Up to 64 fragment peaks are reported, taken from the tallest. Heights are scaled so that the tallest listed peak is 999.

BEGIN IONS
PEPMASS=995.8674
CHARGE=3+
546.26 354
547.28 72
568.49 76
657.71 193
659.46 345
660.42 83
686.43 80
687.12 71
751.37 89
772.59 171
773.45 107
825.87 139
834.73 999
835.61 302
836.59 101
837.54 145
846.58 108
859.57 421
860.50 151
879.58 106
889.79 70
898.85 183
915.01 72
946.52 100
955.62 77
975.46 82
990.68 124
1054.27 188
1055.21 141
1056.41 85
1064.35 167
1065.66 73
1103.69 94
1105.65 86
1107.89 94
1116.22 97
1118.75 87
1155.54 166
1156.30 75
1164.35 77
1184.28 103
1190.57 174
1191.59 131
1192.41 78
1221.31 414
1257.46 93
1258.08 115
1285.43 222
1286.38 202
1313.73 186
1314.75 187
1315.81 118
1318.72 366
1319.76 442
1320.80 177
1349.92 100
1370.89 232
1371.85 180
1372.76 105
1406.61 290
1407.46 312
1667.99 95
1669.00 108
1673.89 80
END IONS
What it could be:
* MLEVFMKPTIQPEAGPLLMSLLEEIR	99%
Elemental formula: C135H225N31O38S3
Calculated mass: 2984.5789 Da
Cleavages seen: 16 of 25
Residues whose order the peaks leave open: M1-V4, F5-M6, P8-I10, P12-A14, P16-L17
Fragment annotation: [(546.26, "y4"), (547.28, "y4 isotope"), (657.71, "y11(2+)"), (659.46, "y5"), (660.42, "y5 isotope"), (751.37, "b6"), (772.59, "y6"), (773.45, "y6 isotope"), (834.73, "y15(2+)"), (859.57, "y7"), (860.50, "y7 isotope"), (879.58, "b7"), (889.79, "y16-H2O(2+)"), (898.85, "y16(2+)"), (990.68, "y8"), (1054.27, "y19(2+)"), (1064.35, "b19(2+)"), (1103.69, "y9"), (1107.89, "b20(2+)"), (1164.35, "b21(2+)"), (1190.57, "b10"), (1191.59, "b10 isotope"), (1257.46, "y22(2+)"), (1285.43, "b23(2+)"), (1313.73, "y11"), (1314.75, "y11 isotope"), (1318.72, "b11"), (1349.92, "b24(2+)"), (1370.89, "y12"), (1371.85, "y12 isotope"), (1406.61, "b25(2+)"), (1667.99, "y15"), (1669.00, "y15 isotope")]

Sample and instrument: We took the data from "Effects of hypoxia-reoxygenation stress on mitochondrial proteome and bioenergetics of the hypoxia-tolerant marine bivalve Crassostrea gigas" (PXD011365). Sample origin: Magallana gigas. Conditions of this sample: material: gill mitochondria; extract: phosphoprotein-enriched mitochondrial proteins. Enzyme used for proteolysis: trypsin. Fragment masses are of low resolution, good to about 0.5 m/z.